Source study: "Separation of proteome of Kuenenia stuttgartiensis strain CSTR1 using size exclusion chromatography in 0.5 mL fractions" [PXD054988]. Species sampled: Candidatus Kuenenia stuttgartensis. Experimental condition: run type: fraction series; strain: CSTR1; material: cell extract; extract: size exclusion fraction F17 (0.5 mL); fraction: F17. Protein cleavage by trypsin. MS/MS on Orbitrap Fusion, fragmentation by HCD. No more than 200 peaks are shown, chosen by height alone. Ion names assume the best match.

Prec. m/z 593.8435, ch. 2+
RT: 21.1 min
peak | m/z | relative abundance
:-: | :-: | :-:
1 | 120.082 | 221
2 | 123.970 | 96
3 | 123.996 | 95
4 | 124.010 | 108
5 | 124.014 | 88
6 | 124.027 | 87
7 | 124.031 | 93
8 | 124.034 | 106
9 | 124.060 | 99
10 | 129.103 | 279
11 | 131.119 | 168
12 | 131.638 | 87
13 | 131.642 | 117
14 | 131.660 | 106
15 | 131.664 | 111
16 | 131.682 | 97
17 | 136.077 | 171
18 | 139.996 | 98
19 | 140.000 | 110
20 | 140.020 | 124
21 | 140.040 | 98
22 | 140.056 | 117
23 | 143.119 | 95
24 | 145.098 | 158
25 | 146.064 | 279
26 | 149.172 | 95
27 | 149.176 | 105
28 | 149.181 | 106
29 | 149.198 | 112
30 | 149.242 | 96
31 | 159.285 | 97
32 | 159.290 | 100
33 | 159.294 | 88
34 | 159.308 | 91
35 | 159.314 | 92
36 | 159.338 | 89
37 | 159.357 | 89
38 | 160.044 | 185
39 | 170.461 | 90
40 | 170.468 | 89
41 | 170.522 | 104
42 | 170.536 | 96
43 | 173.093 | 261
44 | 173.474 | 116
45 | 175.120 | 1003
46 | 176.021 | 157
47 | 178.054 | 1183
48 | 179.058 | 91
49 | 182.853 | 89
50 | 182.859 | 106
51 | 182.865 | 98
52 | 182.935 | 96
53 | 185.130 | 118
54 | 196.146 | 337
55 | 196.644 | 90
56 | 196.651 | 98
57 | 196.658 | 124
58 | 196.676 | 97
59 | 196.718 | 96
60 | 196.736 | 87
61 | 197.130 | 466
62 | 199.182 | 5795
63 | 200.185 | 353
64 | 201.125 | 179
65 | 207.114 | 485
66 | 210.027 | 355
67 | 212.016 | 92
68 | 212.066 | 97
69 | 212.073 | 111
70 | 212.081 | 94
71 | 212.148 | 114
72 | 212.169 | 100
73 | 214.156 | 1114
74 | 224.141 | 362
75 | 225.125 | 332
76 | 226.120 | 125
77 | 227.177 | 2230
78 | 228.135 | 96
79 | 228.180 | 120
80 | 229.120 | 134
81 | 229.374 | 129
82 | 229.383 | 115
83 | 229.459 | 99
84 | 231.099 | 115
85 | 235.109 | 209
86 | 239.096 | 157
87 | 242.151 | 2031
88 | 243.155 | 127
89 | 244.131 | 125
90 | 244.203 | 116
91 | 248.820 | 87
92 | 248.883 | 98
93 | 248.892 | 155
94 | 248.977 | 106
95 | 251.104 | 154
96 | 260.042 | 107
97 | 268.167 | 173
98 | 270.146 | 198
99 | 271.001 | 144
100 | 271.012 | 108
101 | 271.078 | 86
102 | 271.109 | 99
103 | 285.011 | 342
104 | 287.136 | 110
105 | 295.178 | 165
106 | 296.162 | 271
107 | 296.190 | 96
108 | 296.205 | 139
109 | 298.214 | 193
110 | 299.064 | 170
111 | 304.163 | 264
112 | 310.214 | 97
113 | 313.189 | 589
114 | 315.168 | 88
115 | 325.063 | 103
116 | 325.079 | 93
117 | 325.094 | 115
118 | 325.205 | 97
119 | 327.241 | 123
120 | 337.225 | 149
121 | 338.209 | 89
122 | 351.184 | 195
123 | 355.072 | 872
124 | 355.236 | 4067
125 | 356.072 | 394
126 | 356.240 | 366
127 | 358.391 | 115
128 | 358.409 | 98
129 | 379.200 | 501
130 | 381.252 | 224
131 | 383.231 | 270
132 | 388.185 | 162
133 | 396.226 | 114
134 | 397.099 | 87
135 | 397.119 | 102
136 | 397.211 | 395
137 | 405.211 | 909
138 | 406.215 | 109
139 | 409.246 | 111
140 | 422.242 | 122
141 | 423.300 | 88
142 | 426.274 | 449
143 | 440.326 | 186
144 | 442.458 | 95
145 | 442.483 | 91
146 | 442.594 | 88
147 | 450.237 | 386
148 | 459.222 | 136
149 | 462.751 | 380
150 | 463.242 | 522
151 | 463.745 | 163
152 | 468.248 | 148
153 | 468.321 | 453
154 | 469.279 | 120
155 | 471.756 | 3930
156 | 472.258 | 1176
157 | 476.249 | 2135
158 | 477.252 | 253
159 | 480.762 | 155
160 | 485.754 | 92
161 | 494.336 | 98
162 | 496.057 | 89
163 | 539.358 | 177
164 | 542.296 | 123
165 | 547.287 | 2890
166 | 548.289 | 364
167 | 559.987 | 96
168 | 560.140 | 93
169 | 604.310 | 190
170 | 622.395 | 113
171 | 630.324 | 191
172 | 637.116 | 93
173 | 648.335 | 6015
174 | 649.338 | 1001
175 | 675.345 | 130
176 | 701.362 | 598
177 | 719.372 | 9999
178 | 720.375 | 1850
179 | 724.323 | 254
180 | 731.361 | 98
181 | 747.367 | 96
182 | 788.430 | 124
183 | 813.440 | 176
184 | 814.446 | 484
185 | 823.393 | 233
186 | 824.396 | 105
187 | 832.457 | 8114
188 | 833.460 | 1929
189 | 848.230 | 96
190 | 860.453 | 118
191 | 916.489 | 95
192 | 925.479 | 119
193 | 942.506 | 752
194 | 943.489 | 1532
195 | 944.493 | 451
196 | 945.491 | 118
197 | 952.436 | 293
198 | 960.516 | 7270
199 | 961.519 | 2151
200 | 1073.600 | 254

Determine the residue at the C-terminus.
Arginine (R).

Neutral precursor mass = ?
Neutral mass: 1185.672 Da; formula: (m/z − 1.00728) × 2.

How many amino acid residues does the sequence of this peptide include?
A total of 11 residues.

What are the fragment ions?
175.120 y1 +R | 304.163 y2 +E | 405.211 y3 +T | 476.249 y4 +A | 547.287 y5 +A | 648.335 y6 +T | 719.372 y7 +A | 832.457 y8 +L | 960.516 y9 +Q | 480.762 y9++ | 1073.600 y10 +I | 227.177 b2 +LI | 355.236 b3 +Q | 468.321 b4 +L | 539.358 b5 +A | 287.136 y2-NH3 | 388.185 y3-NH3 | 459.222 y4-NH3 | 630.324 y6-H2O | 701.362 y7-H2O | 351.184 y7-H2O++ | 814.446 y8-H2O | 942.506 y9-H2O | 943.489 y9-NH3 | 471.756 y9-H2O++ | 337.225 b3-H2O | 338.209 b3-NH3 | 622.395 b6-H2O | 199.182 a2 | 327.241 a3 | 440.326 a4 | 145.098 internal-AT-CO | 173.093 internal-AT | 185.130 internal-LA | 214.156 internal-IQ-CO | 226.120 internal-ATA-H2O | 231.099 internal-TE | 242.151 internal-IQ | 244.131 internal-ATA | 313.189 internal-QLA | 315.168 internal-ATAA | 426.274 internal-IQLA | 200.185 a2 iso1 | 228.180 b2 iso1 | 243.155 internal-IQ iso1 | 356.240 b3 iso1 | 406.215 y3 iso1 | 472.258 y9-H2O++ iso1 | 477.252 y4 iso1 | 548.289 y5 iso1 | 649.338 y6 iso1 | 720.375 y7 iso1 | 833.460 y8 iso1 | 944.493 y9-NH3 iso1 | 945.491 y9-NH3 iso2 | 961.519 y9 iso1

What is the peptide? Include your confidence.
1. LIQLATAATER	almost certain, 99%

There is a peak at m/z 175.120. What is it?
Identity of m/z 175.120: y1 - the last residue (R), charge 1+.

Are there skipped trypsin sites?
Missed cleavages: none.

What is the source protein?
Carboxymuconolactone decarboxylase-like domain-containing protein (KsCSTR_20850, Q1Q2W3, Kuenenia stuttgartiensis), residues 44 to 54.

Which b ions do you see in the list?
b2, b3, b4 and b5.